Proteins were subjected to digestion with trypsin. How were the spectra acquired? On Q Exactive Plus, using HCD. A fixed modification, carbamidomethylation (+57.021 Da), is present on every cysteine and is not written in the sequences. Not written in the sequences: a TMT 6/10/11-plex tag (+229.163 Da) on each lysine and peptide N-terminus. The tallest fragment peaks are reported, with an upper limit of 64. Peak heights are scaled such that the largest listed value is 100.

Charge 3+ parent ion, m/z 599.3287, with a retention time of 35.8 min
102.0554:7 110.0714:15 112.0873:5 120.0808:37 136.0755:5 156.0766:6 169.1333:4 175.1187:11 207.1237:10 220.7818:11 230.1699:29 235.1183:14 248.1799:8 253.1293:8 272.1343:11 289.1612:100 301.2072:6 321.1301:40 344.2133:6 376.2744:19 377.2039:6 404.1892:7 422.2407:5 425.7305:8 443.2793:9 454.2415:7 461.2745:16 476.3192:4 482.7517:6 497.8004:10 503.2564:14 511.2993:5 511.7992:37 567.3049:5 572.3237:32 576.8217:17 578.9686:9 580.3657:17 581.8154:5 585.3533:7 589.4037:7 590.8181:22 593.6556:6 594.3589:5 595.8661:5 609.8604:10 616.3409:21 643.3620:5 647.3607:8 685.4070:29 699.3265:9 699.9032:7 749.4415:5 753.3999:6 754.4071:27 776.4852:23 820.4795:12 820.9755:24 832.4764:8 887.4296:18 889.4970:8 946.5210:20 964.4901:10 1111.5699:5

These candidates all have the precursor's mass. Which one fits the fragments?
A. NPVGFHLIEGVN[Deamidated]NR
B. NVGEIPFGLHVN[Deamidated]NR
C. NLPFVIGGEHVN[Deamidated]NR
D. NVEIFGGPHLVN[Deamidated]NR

It's D: NVEIFGGPHLVN[Deamidated]NR.

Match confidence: 0.99
What each peak is:
  175.1187 y1
  289.1612 y2
  404.1892 y3
  503.2564 y4
  616.3409 y5
  753.3999 y6
  377.2039 y6^2
  425.7305 y7^2
  454.2415 y8^2
  964.4901 y9
  482.7517 y9^2
  1111.5699 y10
  344.2133 b1
  443.2793 b2
  572.3237 b3
  685.4070 b4
  832.4764 b5
  889.4970 b6
  946.5210 b7
  590.8181 b9^2
  647.3607 b10^2
  754.4071 b12^2
  272.1343 y2-NH3
  581.8154 b9-H2O^2
  593.6556 precursor-NH3^3
  207.1237 int(PH-CO)
  235.1183 int(PH)
  102.0554 E immonium
  110.0714 H immonium
  112.0873 R-NH3 immonium
  120.0808 F immonium
  230.1699 tag ion